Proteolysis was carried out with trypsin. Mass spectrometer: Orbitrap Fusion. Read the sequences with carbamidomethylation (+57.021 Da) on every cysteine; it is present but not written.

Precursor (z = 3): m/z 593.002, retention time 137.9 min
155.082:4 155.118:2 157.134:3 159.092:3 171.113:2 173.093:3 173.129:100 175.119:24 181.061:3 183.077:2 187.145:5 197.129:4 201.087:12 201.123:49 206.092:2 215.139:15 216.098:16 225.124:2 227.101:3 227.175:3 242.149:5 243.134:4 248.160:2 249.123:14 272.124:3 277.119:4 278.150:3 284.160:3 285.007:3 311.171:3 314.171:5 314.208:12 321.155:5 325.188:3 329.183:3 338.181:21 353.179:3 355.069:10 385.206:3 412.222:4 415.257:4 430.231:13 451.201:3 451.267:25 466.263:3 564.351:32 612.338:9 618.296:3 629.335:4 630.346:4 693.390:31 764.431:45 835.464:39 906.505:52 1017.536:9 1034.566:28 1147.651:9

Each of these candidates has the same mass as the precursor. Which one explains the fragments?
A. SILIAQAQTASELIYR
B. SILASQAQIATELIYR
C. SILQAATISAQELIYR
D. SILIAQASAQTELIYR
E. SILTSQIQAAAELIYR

E, that is, SILTSQIQAAAELIYR.

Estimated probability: 0.99
Assignments: int. AE-CO at 173.093, a2 at 173.129, y1 at 175.119, int. AE-H2O at 183.077, int. LT-CO at 187.145, int. LT-H2O at 197.129, int. AE at 201.087, b2 at 201.123, int. LT at 215.139, int. SQ at 216.098, int. EL-H2O at 225.124, int. IL at 227.175, int. QI at 242.149, int. EL at 243.134, int. AAE at 272.124, int. SQI-H2O at 311.171, int. AEL at 314.171, b3 at 314.208, y2-NH3 at 321.155, int. SQI at 329.183, y2 at 338.181, int. AAEL at 385.206, b4 at 415.257, int. LTSQ at 430.231, y3 at 451.267, y4 at 564.351, b6-H2O at 612.338, b6 at 630.346, y5 at 693.390, y6 at 764.431, y7 at 835.464, y8 at 906.505, y9-NH3 at 1017.536, y9 at 1034.566, y10 at 1147.651